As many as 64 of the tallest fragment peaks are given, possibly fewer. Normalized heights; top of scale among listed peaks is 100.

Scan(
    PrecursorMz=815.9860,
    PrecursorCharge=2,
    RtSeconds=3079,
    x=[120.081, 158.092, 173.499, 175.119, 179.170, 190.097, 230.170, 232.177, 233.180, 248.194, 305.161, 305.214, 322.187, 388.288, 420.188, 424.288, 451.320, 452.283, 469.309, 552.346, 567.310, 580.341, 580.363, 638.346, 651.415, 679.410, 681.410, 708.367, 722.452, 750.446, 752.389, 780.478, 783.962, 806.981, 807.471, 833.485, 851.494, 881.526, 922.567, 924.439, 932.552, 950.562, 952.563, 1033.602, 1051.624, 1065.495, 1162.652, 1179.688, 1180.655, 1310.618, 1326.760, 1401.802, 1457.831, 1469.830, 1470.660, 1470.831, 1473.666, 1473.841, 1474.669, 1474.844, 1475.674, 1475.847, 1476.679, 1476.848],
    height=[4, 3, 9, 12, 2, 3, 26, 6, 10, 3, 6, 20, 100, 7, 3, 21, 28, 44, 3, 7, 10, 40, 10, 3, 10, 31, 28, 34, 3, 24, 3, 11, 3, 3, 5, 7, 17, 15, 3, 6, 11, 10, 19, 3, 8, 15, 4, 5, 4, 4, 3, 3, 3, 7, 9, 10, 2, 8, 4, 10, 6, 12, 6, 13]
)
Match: (tmtpro)-FQVATVTEK(tmtpro) 0.99
Formula: C62[13C]14H125N13[15N]4O21; Calculated mass: 1629.9587 Da; Error: -0.8 ppm; Share of listed intensity explained: 51%; From protein: Proteasome subunit beta type-4 (Psmb4, P34067); Protein positions: 231-239; Species: Rattus norvegicus; Observed mass: 1629.957 Da
Peak assignments: {"b1": 452.28, "b2": 580.34, "b3": 679.41, "y1": 451.32, "y3": 681.41, "b4": 750.45, "a1": 424.29, "cleaved tag": 305.21, "y6": 952.56, "b5": 851.49, "y5": 881.53, "b6-H2O": 932.55, "y4": 780.48, "b6": 950.56, "y2": 580.36, "a3": 651.42, "a2": 552.35, "b5-H2O": 833.49, "p-NH3^2+": 807.47, "y8": 1179.69, "b8-H2O": 1162.65, "immonium F": 120.08, "b8": 1180.66, "a4": 722.45, "p-H2O^2+": 806.98, "a6": 922.57, "b7-H2O": 1033.60}

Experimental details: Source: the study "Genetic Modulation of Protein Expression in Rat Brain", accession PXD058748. The biological material was derived from Rattus norvegicus. Recorded for this sample: material: whole brain. The proteins had been digested by trypsin. These are HCD spectra acquired on Orbitrap Fusion.